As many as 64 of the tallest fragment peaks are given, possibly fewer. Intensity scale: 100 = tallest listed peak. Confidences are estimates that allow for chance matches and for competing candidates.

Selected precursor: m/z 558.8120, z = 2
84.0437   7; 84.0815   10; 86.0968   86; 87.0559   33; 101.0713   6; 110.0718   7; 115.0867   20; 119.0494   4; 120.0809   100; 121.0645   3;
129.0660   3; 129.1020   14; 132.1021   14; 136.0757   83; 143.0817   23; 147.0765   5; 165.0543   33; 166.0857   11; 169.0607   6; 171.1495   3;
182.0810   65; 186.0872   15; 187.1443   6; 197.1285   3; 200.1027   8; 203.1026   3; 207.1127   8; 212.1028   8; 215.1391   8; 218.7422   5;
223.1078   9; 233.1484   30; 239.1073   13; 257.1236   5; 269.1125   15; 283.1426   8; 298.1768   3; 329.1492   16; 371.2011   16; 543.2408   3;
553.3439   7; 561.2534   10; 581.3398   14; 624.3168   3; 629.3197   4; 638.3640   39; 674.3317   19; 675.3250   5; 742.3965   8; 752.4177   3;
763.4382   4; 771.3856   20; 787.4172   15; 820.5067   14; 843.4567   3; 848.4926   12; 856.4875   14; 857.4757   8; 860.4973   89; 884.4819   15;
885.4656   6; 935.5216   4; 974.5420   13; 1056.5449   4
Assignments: y1 (132.1021); y2 (233.1484); y6 (763.4382); y7 (860.4973); y8 (974.5420); b2 (143.0817); b3 (257.1236); b6 (624.3168); b7 (771.3856); b8 (884.4819); y2-H2O (215.1391); y7-NH3 (843.4567); a2 (115.0867); AN internal (186.0872); NP internal (212.1028); immonium L/I (86.0968); immonium N (87.0559); immonium F (120.0809)
Possible identities:
- AANPNRFITL, 99%
Modifications: none; Chemical formula: C50H81N15O14; Precursor mass error: +0.6 ppm; Intensity explained: 46%; From protein: Transformation/transcription domain-associated protein (TRRAP, Q9Y4A5); Taxon: Homo sapiens; Observed mass: 1115.609 Da; Residues the ladder does not order: N5-R6

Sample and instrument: The sample was obtained from Homo sapiens. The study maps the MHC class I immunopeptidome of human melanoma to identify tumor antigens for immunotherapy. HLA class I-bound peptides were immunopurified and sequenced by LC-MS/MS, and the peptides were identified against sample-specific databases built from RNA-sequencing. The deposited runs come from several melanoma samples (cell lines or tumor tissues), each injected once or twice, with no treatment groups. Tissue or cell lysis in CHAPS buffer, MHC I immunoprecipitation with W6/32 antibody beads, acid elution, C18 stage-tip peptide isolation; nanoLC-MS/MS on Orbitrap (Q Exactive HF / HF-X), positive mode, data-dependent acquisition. Sample conditions: extract: MHC class I immunoprecipitated peptides. The peptides were not produced by a protease digestion step.